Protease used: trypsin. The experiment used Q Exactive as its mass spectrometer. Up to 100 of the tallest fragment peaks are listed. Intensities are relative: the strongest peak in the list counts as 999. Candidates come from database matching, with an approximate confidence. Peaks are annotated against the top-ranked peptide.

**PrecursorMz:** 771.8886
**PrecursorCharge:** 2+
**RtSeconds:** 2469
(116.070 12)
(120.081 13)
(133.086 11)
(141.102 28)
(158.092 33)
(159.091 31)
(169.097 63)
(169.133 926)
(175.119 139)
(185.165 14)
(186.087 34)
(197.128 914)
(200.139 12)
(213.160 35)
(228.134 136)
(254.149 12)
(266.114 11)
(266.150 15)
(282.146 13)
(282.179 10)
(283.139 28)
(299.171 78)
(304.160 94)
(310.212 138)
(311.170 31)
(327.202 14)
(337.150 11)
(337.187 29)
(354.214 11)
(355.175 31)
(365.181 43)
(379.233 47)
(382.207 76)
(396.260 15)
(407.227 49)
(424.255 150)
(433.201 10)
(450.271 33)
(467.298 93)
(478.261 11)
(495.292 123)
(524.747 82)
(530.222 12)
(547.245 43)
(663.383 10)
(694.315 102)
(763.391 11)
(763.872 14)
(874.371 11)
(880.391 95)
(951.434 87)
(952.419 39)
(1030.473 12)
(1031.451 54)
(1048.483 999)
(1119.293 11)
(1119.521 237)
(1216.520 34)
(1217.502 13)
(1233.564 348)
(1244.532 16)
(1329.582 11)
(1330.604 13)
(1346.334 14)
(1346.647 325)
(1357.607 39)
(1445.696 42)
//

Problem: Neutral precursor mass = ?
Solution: The expression (m/z − 1.00728) × 2 evaluates to 1541.763 Da.

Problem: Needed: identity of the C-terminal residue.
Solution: Arginine, R.

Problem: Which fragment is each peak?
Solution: 175.119 y1 +R, 304.160 y2 +E, 433.201 y3 +E, 547.245 y4 +N, 694.315 y5 +F, 880.391 y6 +W, 951.434 y7 +A, 1048.483 y8 +P, 524.747 y8^2, 1119.521 y9 +A, 1233.564 y10 +N, 1346.647 y11 +I, 197.128 b2 +PV, 310.212 b3 +I, 424.255 b4 +N, 495.292 b5 +A, 663.383 b7 +PA, 158.092 y1-17, 530.222 y4-17, 1030.473 y8-18, 1031.451 y8-17, 407.227 b4-17, 478.261 b5-17, 169.133 a2, 396.260 a4, 467.298 a5, 141.102 int(AP-28), 169.097 int(AP), 185.165 int(VI-28), 186.087 int(NA), 200.139 int(IN-28), 213.160 int(VI), 228.134 int(IN), 283.139 int(NAP), 299.171 int(INA), 327.202 int(VIN), 355.175 int(PAW), 120.081 imm F, 159.091 imm W

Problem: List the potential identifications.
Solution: PVINAPAWFNEER (99%)

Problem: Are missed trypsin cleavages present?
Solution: Zero missed sites.

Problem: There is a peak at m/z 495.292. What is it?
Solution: m/z 495.292: b5, the first 5 residues (PVINA), charge 1+.

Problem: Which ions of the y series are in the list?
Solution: y1, y2, y3, y4, y5, y6, y7, y8, y9, y10 and y11.

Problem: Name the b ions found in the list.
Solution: b2, b3, b4, b5 and b7.